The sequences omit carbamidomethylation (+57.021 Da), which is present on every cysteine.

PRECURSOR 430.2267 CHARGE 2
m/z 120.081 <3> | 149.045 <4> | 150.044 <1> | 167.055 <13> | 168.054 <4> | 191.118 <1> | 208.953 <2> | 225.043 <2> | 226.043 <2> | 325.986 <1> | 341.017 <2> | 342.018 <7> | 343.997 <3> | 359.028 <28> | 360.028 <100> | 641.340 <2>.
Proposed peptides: {"FAFVGYR": "60%"}
Neutral mass: 858.439 Da
Assigned peaks: Imm-F (120.081), y5 (641.340), a2 (191.118)

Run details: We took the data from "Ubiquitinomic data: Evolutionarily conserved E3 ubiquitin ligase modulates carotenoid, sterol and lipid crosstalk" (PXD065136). Material from Phaffia rhodozyma was analysed. Sample details: strain: CBS 6938; material: cells; time: 12 h culture; extract: K-ε-GG ubiquitin remnant peptide enrichment. Protease for the digest: trypsin. Acquisition details: instrument Q Exactive HF-X, fragmentation HCD.